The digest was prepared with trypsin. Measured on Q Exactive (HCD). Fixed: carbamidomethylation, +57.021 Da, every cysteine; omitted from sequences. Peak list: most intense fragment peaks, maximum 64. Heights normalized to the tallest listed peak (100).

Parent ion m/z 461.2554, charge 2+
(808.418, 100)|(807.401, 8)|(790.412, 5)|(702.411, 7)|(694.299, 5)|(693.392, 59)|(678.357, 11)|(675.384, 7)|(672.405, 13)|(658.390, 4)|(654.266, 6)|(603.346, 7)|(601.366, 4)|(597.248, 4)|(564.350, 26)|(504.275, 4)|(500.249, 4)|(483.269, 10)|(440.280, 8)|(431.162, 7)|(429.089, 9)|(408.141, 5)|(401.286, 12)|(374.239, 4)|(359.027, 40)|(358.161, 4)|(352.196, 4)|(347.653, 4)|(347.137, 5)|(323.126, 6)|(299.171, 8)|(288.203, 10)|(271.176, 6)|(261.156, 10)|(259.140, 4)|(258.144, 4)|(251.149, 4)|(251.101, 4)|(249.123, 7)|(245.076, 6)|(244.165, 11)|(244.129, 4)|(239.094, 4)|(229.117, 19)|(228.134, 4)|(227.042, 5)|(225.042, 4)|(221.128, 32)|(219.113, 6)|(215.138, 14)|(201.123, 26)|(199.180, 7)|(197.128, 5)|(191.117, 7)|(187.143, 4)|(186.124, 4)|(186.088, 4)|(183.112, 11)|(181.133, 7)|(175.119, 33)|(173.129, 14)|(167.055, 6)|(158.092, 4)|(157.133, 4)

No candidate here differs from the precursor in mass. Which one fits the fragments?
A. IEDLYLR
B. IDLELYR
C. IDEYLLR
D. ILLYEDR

C (IDEYLLR). The matched b and y ions number 5 for A, 4 for B, 8 for C and 2 for D.

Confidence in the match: near certain, 99%
Explained peaks: y1-NH3 = 158.092, y1 = 175.119, a2 = 201.123, b2 = 229.117, int. DE = 245.076, y2-NH3 = 271.176, y2 = 288.203, b3 = 358.161, y3 = 401.286, int. DEY = 408.141, y4 = 564.350, y5-H2O = 675.384, y5 = 693.392, y6-H2O = 790.412, y6 = 808.418